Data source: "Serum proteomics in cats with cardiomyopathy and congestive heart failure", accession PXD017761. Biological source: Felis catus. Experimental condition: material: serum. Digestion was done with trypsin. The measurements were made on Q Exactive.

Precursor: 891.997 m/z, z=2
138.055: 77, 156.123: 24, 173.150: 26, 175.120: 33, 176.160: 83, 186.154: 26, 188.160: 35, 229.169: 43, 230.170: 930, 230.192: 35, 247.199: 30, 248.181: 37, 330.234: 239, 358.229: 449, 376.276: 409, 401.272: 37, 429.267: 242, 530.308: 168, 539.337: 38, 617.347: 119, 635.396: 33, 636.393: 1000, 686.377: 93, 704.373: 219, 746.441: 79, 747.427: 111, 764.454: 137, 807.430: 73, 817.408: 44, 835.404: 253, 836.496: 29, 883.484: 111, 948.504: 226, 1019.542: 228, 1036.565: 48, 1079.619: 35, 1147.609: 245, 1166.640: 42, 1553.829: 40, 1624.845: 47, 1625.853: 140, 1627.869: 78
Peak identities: 376.276 (y1) | 539.337 (y2) | 636.393 (y3) | 764.454 (y4) | 1079.619 (y7) | 1166.640 (y8) | 358.229 (b1) | 429.267 (b2) | 530.308 (b3) | 617.347 (b4) | 704.373 (b5) | 835.404 (b6) | 948.504 (b7) | 1019.542 (b8) | 1147.609 (b9) | 746.441 (y4-H2O) | 747.427 (y4-NH3) | 686.377 (b5-H2O) | 817.408 (b6-H2O) | 330.234 (a1) | 401.272 (a2) | 883.484 (precursor-NH3 2+) | 230.170 (whole tag)
Possible identities:
1. (+229.16)-QATSSMLAQPYK(+229.16) [very high]
Calculated monoisotopic mass: 1781.9752 Da; Explained intensity: 85%; Backbone bonds with an ion: 11 of 11; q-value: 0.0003; Protein match: Complement C3 (C3, A0ABI8ASK7); Organism: Felis catus; Neutral mass: 1781.979 Da